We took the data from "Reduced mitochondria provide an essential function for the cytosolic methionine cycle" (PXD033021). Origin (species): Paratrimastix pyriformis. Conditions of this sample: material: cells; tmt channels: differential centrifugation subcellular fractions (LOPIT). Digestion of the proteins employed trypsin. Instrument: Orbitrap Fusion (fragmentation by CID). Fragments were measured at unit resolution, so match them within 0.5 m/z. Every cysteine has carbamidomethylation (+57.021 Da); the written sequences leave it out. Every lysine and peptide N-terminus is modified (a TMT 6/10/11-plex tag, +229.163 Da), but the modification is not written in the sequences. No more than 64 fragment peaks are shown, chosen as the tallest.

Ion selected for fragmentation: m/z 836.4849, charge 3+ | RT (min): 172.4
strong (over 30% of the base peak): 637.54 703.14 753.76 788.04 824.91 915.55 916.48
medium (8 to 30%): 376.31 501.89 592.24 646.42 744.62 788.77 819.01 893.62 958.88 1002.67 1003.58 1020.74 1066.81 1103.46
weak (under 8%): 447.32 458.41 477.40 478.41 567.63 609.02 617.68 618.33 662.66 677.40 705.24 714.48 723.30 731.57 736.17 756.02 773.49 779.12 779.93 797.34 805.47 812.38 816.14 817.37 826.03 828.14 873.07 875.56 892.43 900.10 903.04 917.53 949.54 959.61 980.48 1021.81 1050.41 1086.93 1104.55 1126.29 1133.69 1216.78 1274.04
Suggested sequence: VNEYLTALTGLTSPLLDTK
Chance of being right: 99%
PTMs: only the fixed ones
Elemental formula: C108[13C]8H193N23[15N]2O35
Precursor mass error: +1.1 ppm
Share of listed intensity explained: 56%
Bonds covered: 11 of 18
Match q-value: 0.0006
Protein match: Ion-transporting P-type ATPase (PAPYR_4941, A0ABQ8UL26)
Taxon: Paratrimastix pyriformis
Observed mass: 2506.433 Da
Order not shown by the fragments: V1-T6, P14-L16
Fragment ions:
| m/z | ion |
|---|---|
| 788.04 | b13-H2O++ |
| 703.14 | b11++ |
| 915.55 | y6+ |
| 637.54 | y10++ |
| 753.76 | b12++ |
| 1002.67 | y7+ |
| 744.62 | y12++ or b12-H2O++ |
| 592.24 | y3+ |
| 958.88 | b16++ |
| 501.89 | y7++ |
| 1103.46 | y8+ |
| 376.31 | y1+ |
| 1066.81 | b18++ |
| 1020.74 | b7+ |
| 646.42 | b10++ |
| 477.40 | y2+ |
| 1104.55 | y8+ isotope |
| 1021.81 | b7+ isotope |
| 779.93 | y13++ |
| 1133.69 | b8+ |
| 949.54 | b6+ |